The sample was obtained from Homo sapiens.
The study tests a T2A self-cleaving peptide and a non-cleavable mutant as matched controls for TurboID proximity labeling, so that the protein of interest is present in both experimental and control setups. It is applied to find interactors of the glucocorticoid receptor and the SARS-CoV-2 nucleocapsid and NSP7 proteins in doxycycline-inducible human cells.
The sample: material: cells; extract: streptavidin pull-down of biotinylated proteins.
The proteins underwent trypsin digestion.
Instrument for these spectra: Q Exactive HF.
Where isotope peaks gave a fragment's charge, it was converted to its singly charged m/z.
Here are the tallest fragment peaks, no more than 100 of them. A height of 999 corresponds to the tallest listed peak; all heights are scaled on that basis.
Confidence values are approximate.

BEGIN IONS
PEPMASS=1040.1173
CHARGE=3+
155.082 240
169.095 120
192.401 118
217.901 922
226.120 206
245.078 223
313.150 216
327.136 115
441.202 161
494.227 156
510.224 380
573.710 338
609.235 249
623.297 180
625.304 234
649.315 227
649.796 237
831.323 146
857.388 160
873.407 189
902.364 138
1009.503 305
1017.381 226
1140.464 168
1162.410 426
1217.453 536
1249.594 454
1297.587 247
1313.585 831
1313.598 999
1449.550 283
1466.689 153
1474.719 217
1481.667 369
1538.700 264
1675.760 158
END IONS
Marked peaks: 155.08 GP internal | 169.10 PA internal | 226.12 GPA internal | 245.08 DE internal | 313.15 PSQ internal | 510.22 y4 | 573.71 b10++ | 609.24 b11++ | 623.30 y5 | 831.32 b7 | 873.41 y7 | 902.36 b8 | 1017.38 b9 | 1217.45 b11 | 1313.60 y11 | 1449.55 b13-H2O | 1474.72 y14-CH4SO | 1481.67 y13 | 1538.70 y14
First choice: NSM(+15.99)HVDMADEAYSIGPAPSQQSYLSM(+15.99)EK 0.55; else NSMHVDM(+15.99)ADEAYSIGPAPSQQSYLSM(+15.99)EK 0.35
From protein: Methylcrotonoyl-CoA carboxylase subunit alpha, mitochondrial (MCCC1, Q96RQ3)
Location: 85-112
Neutral mass: 3117.330 Da